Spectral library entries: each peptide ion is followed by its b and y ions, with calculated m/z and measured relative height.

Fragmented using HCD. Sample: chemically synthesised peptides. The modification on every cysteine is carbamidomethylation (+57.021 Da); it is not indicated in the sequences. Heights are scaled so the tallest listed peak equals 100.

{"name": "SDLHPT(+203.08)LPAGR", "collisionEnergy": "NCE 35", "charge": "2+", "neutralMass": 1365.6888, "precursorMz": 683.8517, "mzs": [175.119, 203.066, 232.140, 316.150, 400.230, 453.209, 513.314, 526.280, 550.262, 582.822, 817.441, 914.494, 1051.553, 1164.637], "intensities": [7, 4, 1, 2, 25, 50, 10, 3, 1, 19, 3, 100, 3, 43], "ion": ["y1", "b2", "y2", "b3", "y4", "b4", "y5", "y8++", "b5", "y9++", "y6", "y7", "y8", "y9"]}

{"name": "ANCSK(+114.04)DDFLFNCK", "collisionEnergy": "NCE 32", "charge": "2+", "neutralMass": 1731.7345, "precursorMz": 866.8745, "mzs": [147.113, 186.087, 307.143, 346.118, 421.186, 568.255, 681.339, 774.334, 828.407, 943.434, 1058.461, 1300.599, 1387.631], "intensities": [20, 32, 100, 20, 93, 87, 36, 15, 38, 37, 61, 24, 28], "ion": ["y1", "b2", "y2", "b3", "y3", "y4", "y5", "y11++", "y6", "y7", "y8", "y9", "y10"]}

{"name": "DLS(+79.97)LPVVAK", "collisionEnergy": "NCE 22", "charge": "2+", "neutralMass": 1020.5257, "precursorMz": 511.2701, "mzs": [147.113, 218.150, 229.118, 257.173, 317.218, 396.117, 416.287, 513.340, 626.424, 793.422], "intensities": [13, 15, 83, 5, 9, 11, 4, 58, 14, 100], "ion": ["y1", "y2", "b2", "y5++", "y3", "b3", "y4", "y5", "y6", "y7"]}

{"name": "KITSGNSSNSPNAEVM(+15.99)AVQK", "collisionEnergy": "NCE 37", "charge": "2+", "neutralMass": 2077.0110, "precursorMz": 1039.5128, "mzs": [147.113, 242.186, 275.171, 343.234, 374.240, 430.266, 445.277, 487.287, 592.312, 629.805, 691.381, 694.326, 889.437, 891.460, 976.469, 1102.556, 1189.588, 1258.602, 1387.645], "intensities": [47, 28, 98, 40, 81, 28, 95, 23, 60, 58, 30, 49, 44, 30, 100, 63, 35, 33, 72], "ion": ["y1", "b2", "y2", "b3", "y3", "b4", "y4", "b5", "y5", "b13++", "y6", "b14++", "b9", "y8", "b10", "y10", "y11", "b13", "b14"]}

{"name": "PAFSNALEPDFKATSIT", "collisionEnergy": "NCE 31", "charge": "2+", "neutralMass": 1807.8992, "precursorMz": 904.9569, "mzs": [120.066, 169.097, 233.150, 316.166, 403.198, 421.229, 517.241, 588.278, 620.361, 694.846, 701.362, 745.370, 747.378, 767.430, 788.886, 830.404, 845.428, 882.457, 979.509, 1042.484, 1108.552, 1189.552, 1221.636, 1292.673, 1388.684, 1406.716, 1489.732, 1493.748, 1640.817], "intensities": [5, 96, 11, 62, 32, 3, 28, 78, 23, 12, 48, 6, 33, 26, 6, 100, 6, 5, 97, 14, 30, 12, 24, 12, 4, 11, 3, 11, 4], "ion": ["y1", "b2", "y2", "b3", "b4", "y4", "b5", "b6", "y6", "b13++", "b7", "b14++", "y14++", "y7", "b15++", "b8", "b16++", "y8", "y9", "b10", "y10", "b11", "y11", "y12", "b13", "y13", "b14", "y14", "y15"]}

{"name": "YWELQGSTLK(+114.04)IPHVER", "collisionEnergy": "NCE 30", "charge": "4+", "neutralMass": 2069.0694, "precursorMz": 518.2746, "mzs": [175.119, 270.648, 304.162, 319.174, 350.150, 369.221, 375.716, 402.903, 403.230, 431.914, 479.193, 493.607, 496.785, 531.302, 540.289, 553.327, 592.277, 603.851, 637.342, 647.367, 675.878, 720.335, 739.907, 750.426, 777.357, 796.449, 992.564, 1105.648], "intensities": [7, 2, 5, 12, 28, 4, 3, 4, 9, 1, 27, 2, 32, 1, 6, 27, 15, 19, 100, 10, 33, 2, 5, 21, 4, 4, 8, 2], "ion": ["y1", "y4++", "y2", "y5++", "b2", "y8+++", "y6++", "y9+++", "y3", "y10+++", "b3", "y12+++", "y7++", "y13+++", "y4", "y8++", "b4", "y9++", "y5", "y10++", "y11++", "b5", "y12++", "y6", "b6", "y13++", "y7", "y8"]}

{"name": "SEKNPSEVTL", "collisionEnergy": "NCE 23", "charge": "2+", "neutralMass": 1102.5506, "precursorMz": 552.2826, "mzs": [132.102, 217.082, 233.150, 332.218, 345.177, 386.677, 436.211, 459.220, 461.261, 486.735, 556.273, 643.305, 645.345, 759.388, 772.347, 871.416, 887.483, 972.463], "intensities": [13, 14, 100, 9, 5, 10, 29, 12, 2, 73, 3, 5, 8, 3, 30, 68, 15, 14], "ion": ["y1", "b2", "y2", "y3", "b3", "b7++", "b8++", "b4", "y4", "b9++", "b5", "b6", "y6", "y7", "b7", "b8", "y8", "b9"]}

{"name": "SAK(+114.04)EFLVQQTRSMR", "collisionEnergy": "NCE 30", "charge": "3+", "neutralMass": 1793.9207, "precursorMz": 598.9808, "mzs": [159.076, 175.119, 393.191, 401.214, 453.732, 503.267, 509.272, 530.257, 559.809, 573.301, 633.343, 697.864, 790.409, 818.933, 854.452], "intensities": [5, 3, 1, 17, 5, 14, 1, 3, 18, 1, 63, 100, 5, 37, 2], "ion": ["b2", "y1", "y3", "b3", "y7++", "y8++", "b8++", "b4", "y9++", "b9++", "y10++", "y11++", "b6", "y12++", "y13++"]}